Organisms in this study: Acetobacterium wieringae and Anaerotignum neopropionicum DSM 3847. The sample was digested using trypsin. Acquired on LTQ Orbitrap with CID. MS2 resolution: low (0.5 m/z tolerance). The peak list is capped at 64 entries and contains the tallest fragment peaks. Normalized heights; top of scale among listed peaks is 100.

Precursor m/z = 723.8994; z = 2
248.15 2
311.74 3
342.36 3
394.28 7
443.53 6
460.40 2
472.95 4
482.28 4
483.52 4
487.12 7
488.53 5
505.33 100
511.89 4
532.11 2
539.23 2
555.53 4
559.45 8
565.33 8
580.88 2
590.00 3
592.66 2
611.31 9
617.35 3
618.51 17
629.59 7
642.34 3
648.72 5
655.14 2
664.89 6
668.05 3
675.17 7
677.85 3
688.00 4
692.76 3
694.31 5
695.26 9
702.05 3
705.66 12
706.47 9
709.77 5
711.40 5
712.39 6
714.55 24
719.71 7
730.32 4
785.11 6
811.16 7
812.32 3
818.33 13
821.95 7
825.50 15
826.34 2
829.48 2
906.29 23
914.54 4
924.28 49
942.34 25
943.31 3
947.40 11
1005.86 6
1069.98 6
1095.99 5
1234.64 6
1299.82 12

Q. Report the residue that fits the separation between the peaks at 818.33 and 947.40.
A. The difference is 129.07, which corresponds to glutamate (E), residue mass 129.04.

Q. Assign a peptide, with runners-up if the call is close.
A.
- LVSTVEVTIPM[+15.9949]NK, very high, 99%

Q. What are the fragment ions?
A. y4 505.33, b9 942.34, y5 618.51, y7 818.33, y8 947.40, b6-H2O 611.31, y10-H2O²⁺ 565.33, y11 1234.64, b5-H2O 482.28, b9+i 943.31, b8 829.48

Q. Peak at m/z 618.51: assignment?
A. m/z 618.51 = y5; the last 5 residues (IPMNK), charge 1+.